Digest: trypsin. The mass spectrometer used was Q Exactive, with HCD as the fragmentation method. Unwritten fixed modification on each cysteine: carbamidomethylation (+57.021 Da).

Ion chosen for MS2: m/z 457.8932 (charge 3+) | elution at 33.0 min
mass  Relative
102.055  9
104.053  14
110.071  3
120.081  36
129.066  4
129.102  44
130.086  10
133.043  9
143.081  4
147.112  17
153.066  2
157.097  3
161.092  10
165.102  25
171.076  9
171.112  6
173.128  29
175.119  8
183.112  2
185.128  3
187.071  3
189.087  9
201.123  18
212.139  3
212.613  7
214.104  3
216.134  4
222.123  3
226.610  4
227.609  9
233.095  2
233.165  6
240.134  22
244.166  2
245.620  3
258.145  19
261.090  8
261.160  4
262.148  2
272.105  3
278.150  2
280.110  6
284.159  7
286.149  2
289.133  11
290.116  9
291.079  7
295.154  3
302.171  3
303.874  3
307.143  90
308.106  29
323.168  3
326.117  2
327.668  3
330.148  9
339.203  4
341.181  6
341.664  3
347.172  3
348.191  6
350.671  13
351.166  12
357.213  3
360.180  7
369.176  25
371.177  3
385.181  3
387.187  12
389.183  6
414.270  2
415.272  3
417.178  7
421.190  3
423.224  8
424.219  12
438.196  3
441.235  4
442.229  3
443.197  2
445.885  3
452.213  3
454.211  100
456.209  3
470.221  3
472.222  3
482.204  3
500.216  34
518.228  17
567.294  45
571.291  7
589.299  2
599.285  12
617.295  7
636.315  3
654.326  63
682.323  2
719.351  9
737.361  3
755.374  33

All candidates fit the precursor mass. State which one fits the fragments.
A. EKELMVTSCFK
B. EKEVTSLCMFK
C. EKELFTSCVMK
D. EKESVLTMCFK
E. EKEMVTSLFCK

Best fit: E
b and y ions that find a matching peak: 6 for A, 3 for B, 4 for C, 5 for D and 12 for E.

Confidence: very high
Ions assigned: {"147.11": "y1", "307.14": "y2", "454.21": "y3", "227.61": "y3 2+", "567.29": "y4", "654.33": "y5", "327.67": "y5 2+", "755.37": "y6", "258.15": "b2", "387.19": "b3", "518.23": "b4", "617.30": "b5", "129.10": "y1-H2O", "130.09": "y1-NH3", "289.13": "y2-H2O", "290.12": "y2-NH3", "636.32": "y5-H2O", "737.36": "y6-H2O", "240.13": "b2-H2O", "369.18": "b3-H2O", "500.22": "b4-H2O", "599.29": "b5-H2O", "350.67": "b6-H2O 2+", "102.06": "a1", "589.30": "a5", "452.21": "precursor-NH3 3+", "161.09": "internal TS-CO", "171.08": "internal TS-H2O", "173.13": "internal VT-CO", "183.11": "internal VT-H2O", "189.09": "internal TS", "201.12": "internal VT", "233.10": "internal EM-CO", "233.17": "internal LF-CO", "261.09": "internal EM", "261.16": "internal LF", "280.11": "internal FC-CO", "284.16": "internal TSL-H2O", "302.17": "internal TSL", "308.11": "internal FC", "348.19": "internal SLF", "389.18": "internal KEM", "421.19": "internal LFC", "104.05": "imm M", "120.08": "imm F", "133.04": "imm C(cam)"}